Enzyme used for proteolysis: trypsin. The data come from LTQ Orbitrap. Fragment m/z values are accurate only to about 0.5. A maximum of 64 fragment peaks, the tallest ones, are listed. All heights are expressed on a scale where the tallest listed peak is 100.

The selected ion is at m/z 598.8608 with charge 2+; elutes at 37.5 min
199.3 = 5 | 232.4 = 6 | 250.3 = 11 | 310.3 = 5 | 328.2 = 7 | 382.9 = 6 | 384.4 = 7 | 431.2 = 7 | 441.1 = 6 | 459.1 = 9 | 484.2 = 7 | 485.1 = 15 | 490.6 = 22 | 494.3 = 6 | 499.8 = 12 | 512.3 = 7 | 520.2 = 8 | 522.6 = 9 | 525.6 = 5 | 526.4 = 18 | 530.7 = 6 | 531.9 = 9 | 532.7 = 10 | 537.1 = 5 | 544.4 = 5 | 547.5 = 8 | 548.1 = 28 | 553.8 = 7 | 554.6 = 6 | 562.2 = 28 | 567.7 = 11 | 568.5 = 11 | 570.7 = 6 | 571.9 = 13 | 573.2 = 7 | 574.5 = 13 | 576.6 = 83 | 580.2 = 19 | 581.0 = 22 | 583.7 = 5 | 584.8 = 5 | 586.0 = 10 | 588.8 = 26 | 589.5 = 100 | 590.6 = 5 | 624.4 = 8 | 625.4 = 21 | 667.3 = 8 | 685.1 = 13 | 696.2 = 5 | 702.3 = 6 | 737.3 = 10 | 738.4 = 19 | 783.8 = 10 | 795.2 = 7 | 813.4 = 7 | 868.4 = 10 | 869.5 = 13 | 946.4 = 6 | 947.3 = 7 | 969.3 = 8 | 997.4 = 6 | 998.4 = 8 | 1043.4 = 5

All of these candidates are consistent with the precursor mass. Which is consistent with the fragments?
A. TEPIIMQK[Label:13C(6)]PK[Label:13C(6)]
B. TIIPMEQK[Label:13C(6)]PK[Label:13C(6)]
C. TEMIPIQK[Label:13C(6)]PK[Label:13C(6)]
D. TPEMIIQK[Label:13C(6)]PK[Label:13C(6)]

D (TPEMIIQK[Label:13C(6)]PK[Label:13C(6)]). Matched b and y ions per candidate: 13 for A, 10 for B, 11 for C and 17 for D.

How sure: almost certain
Peak identities:
250.3,y(2)
328.2,b(3)
384.4,y(3)
431.2,a(4)
441.1,b(4)-H2O
459.1,b(4)
494.3,y(4)-H2O
499.8,y(8)++
512.3,y(4)
589.5,parent-H2O++
625.4,y(5)
667.3,b(6)-H2O
685.1,b(6)
738.4,y(6)
795.2,b(7)-H2O
813.4,b(7)
869.5,y(7)
947.3,b(8)
998.4,y(8)